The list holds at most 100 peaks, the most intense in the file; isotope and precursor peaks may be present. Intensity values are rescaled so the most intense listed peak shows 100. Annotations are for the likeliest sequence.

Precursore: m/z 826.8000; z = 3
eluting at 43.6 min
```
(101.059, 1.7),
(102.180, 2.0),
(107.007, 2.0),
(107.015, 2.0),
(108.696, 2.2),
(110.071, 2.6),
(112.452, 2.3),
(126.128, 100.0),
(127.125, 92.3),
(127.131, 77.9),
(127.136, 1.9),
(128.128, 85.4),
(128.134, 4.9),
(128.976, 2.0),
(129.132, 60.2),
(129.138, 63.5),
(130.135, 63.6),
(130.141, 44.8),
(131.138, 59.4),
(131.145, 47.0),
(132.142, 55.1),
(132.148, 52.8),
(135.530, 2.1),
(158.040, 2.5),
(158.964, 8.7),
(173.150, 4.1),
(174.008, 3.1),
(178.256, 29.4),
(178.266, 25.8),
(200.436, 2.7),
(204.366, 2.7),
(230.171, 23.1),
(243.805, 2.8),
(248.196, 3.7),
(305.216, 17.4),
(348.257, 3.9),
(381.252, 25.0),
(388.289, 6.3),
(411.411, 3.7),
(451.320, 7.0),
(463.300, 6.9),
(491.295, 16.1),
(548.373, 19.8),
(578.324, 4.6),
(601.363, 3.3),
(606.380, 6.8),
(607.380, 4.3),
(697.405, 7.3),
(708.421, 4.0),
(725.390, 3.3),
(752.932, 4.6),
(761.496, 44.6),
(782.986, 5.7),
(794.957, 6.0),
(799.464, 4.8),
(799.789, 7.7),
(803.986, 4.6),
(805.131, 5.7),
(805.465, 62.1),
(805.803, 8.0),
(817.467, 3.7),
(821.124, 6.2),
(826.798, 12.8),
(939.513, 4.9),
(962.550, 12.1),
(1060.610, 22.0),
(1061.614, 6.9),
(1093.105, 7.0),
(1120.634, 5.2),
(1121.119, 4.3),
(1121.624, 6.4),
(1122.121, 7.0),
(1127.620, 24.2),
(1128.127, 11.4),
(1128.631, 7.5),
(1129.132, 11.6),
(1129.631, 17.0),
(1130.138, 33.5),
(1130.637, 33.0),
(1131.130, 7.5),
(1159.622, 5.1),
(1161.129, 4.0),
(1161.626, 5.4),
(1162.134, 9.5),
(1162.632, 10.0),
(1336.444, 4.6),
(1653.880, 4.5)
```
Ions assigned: {"451.32": "y1 +K[TMTpro]", "548.37": "y2 +P", "761.50": "y4 +GR", "381.25": "y4 2+", "1060.61": "y7 +PSD", "803.99": "y9 2+ +NK[TMTpro]", "491.30": "b1 +[TMTpro]-W", "578.32": "b2 +S", "725.39": "b3 +F", "1653.88": "b9-CH4SO", "463.30": "a1", "697.41": "a3", "805.47": "precursor-CH4SO 3+", "821.12": "precursor-NH3 3+", "826.80": "precursor 3+", "305.22": "cleaved tag", "126.13": "tag reporter", "127.13": "tag reporter", "127.13": "tag reporter", "127.14": "tag reporter", "128.13": "tag reporter", "128.13": "tag reporter", "129.13": "tag reporter", "129.14": "tag reporter", "130.14": "tag reporter", "130.14": "tag reporter", "131.14": "tag reporter", "131.15": "tag reporter", "132.14": "tag reporter", "132.15": "tag reporter", "805.80": "precursor-CH4SO 3+ iso1", "1061.61": "y7 iso1"}
Best match: [TMTpro]-WSFM[Oxidation]NK[TMTpro]PSDGRPK[TMTpro]
Estimated confidence: firm, 99%
Not ruled out: n/a
Bond coverage: 8 of 12; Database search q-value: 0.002; From protein: NADH dehydrogenase [ubiquinone] flavoprotein 1, mitochondrial (Ndufv1, Q91YT0); Species: Mus musculus; Neutral mass: 2477.378 Da; Residues the ladder does not order: N5-K6, P7-D9, G10-R11

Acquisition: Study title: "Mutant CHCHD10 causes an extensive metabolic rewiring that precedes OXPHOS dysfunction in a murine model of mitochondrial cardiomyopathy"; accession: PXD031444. The analysed material came from Mus musculus. Experimental condition: material: heart. The protease here was trypsin. MS/MS on Orbitrap Fusion Lumos, fragmentation by HCD.